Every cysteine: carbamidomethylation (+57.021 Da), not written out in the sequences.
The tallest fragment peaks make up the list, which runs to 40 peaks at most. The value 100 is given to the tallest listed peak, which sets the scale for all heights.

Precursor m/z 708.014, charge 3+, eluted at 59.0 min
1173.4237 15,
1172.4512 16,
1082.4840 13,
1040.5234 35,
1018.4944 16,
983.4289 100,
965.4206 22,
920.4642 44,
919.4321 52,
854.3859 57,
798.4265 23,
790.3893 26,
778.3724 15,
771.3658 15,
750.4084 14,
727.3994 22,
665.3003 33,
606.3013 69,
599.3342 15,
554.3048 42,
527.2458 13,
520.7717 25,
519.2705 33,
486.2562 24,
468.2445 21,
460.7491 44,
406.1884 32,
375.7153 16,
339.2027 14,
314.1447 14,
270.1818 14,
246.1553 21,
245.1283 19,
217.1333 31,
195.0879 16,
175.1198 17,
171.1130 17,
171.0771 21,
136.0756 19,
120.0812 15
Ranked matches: {"LGVTDLQANQVEM(+15.99)TSLCAR": "almost certain, 99%"}
Mods: oxidation on M13
Formula: C86H148N26O32S2
Explained intensity: 60%
Backbone bonds with an ion: 14 of 18
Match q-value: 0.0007
Source protein: Collagen alpha-1(XIV) chain (Col14a1, A6HRH1)
Marked peaks: [(983.4289, "y8"), (606.3013, "y5"), (854.3859, "y7"), (919.4321, "y8-CH4SO"), (1040.5234, "b10"), (519.2705, "y4"), (406.1884, "y3"), (790.3893, "y7-CH4SO"), (486.2562, "b5"), (798.4265, "b8"), (965.4206, "y8-H2O"), (727.3994, "b7"), (468.2445, "b5-H2O"), (246.1553, "y2"), (171.1130, "b2"), (175.1198, "y1"), (1018.4944, "y9-CH4SO"), (599.3342, "b6"), (270.1818, "b3"), (314.1447, "internal QAN"), (1082.4840, "y9")]

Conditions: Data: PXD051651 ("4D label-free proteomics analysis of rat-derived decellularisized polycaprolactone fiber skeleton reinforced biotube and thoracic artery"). The sample comes from Rattus norvegicus. Sample details: material: decellularized polycaprolactone fiber reinforced biotube. Digestion protease: trypsin. The peptide ions were fragmented by HCD; the mass spectrometer was Orbitrap Fusion.